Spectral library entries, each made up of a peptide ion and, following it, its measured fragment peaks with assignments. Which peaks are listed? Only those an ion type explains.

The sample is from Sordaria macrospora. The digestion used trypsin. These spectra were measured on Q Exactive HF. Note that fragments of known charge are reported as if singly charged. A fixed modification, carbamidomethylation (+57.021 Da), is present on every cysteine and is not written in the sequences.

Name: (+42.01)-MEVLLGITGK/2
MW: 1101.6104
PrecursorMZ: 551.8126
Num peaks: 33
84.045 6 E-H2O immonium
86.097 23 L/I immonium
102.056 36 E immonium
104.053 14 M immonium
129.103 10 y1-H2O
146.064 40 a1
147.113 10 y1
171.113 4 LG internal
174.059 77 b1
185.164 3 VL-CO internal
186.124 5 y2-H2O
199.180 4 LL-CO internal
201.124 13 EV-CO internal
204.135 25 y2
211.108 4 EV-H2O internal
213.160 4 VL internal
227.176 4 LL internal
229.119 10 EV internal
272.160 4 GIT internal
284.196 8 LLG internal
287.171 5 y3-H2O
303.101 100 b2
374.175 15 a3
385.243 4 LGIT internal
402.170 72 b3
418.266 12 y4
457.278 4 y5-H2O
475.288 78 y5
515.253 14 b4
588.372 62 y6
701.457 61 y7
800.526 23 y8
929.566 9 y9
Estimated probability: 0.99

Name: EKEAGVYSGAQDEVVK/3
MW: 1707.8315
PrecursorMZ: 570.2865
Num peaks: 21
129.103 31 y1-H2O
130.087 11 y1-NH3
136.076 100 Y immonium
147.113 22 y1
223.108 9 YS-CO internal
240.135 15 b2-H2O
246.182 14 y2
251.103 8 YS internal
258.145 11 b2
345.252 8 y3
357.176 9 EAGV internal
474.294 9 y4
497.237 8 b5-H2O
589.322 26 y5
596.304 31 b6-H2O
614.317 17 b6
700.350 21 y6-NH3
717.380 36 y6
788.418 17 y7
845.438 48 y8
932.471 41 y9
Estimated probability: 0.99